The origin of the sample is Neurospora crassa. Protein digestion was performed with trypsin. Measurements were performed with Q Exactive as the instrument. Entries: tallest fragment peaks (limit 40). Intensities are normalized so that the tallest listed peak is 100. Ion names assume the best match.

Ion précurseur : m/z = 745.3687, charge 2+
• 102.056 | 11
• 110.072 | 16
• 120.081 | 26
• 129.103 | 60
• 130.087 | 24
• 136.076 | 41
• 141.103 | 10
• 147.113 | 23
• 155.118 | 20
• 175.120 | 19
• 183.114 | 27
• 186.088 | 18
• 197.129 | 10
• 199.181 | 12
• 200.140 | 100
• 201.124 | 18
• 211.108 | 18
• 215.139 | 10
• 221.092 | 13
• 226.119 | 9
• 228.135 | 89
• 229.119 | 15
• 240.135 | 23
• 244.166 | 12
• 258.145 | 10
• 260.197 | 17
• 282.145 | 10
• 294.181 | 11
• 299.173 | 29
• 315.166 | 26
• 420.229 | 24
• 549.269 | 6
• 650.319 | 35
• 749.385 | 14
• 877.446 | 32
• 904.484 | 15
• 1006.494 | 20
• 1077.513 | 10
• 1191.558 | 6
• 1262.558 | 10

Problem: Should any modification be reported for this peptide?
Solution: Yes, the peptide has carbamidomethylation on C12.

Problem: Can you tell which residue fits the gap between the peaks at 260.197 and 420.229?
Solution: The gap comes to 160.032. The residue that fits is cysteine (C) with carbamidomethylation, residue mass 160.031.

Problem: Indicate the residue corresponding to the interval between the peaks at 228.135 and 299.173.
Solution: The distance between the peaks is 71.038, which fits the residue mass of alanine (A), 71.037.

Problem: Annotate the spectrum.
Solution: 102.056 [imm(E)] | 129.103 [y1-H2O] | 130.087 [y1-NH3] | 147.113 [y1] | 183.114 [internal VT-H2O] | 186.088 [internal AN] | 200.140 [a2] | 201.124 [internal VT] | 211.108 [b2-NH3] | 228.135 [b2] | 260.197 [y2] | 282.145 [b3-NH3] | 299.173 [b3] | 420.229 [y3] | 549.269 [y4] | 650.319 [y5] | 749.385 [y6] | 877.446 [y8] | 1006.494 [y9] | 1077.513 [y10] | 1191.558 [y11]

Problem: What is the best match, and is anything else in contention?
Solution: NLANAEGAVTEC(+57.02)IK, probability 99%

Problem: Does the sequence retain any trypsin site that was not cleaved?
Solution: No site was missed.

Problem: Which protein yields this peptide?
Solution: DUF618 domain-containing protein (NCU04116, V5IMQ8), residues 212 to 225.

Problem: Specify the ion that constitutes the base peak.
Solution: Peak at m/z 200.140, assigned a2: the first 2 residues (NL), charge 1+, minus CO.

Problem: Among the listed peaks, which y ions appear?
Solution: y1, y2, y3, y4, y5, y6, y8, y9, y10 and y11.